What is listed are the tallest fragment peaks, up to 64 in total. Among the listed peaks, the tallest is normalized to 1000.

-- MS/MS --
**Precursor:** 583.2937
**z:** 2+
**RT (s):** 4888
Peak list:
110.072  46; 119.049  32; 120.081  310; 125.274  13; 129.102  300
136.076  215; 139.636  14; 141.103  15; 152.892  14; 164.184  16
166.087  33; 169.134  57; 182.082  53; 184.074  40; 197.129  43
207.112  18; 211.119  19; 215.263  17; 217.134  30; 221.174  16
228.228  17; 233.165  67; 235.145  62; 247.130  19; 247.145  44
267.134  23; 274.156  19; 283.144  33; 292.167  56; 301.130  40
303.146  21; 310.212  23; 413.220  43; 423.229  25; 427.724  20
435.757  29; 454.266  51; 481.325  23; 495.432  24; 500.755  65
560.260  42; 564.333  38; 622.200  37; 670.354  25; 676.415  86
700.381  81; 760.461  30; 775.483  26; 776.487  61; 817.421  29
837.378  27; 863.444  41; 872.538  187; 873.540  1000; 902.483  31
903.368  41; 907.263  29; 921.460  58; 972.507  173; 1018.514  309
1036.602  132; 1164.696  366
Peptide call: FPAIRDYHF
Certainty: good, 95%
Also possible: none in contention
Calculated monoisotopic mass: 1164.5716 Da
Error: +1.0 ppm
Intensity explained: 25%
Bonds covered: 5 of 8
Protein's organism: Homo sapiens
Annotated peaks: imm. H (110.072); imm. F (120.081); imm. Y (136.076); y1 (166.087); a2 (217.134); y2 (303.146); b8^2 (500.755); b6 (700.381); b7 (863.444); y7 (921.460); y8 (1018.514)

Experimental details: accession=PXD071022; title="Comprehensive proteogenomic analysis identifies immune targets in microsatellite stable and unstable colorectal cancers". Biological source: Homo sapiens. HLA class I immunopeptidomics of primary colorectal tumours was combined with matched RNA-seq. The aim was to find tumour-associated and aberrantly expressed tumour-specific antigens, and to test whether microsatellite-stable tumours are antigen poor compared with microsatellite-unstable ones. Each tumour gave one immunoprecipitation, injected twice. The sample: material: primary tumor tissue (large intestine); clinical group: colorectal adenocarcinoma; extract: HLA class I peptides (W6/32 immunoprecipitation). Enzyme: none (no digestion step). Data acquired on Orbitrap Ascend.